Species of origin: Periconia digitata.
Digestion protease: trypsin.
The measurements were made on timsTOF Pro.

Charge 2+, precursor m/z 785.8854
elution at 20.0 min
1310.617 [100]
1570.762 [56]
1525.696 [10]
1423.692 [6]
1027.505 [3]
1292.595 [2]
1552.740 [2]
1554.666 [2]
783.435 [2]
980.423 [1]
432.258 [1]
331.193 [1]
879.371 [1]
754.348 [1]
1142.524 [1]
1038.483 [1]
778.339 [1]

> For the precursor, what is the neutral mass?
(m/z − 1.00728) × 2 = 1569.756 Da.

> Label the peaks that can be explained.
- 331.193: y3 +PSK
- 783.435: y7
- 1027.505: y9 +DE
- 1142.524: y10 +D
- 1310.617: y12 +PA
- 1423.692: y13 +L
- 1038.483: b9
- 1292.595: y12-H2O
- 1570.762: p

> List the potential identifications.
FLPADDEHLTTPSK, probability 99%

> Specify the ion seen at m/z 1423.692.
At m/z 1423.692 the ion is y13, which denotes the last 13 residues (LPADDEHLTTPSK), charge 1+.

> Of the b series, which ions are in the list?
b9.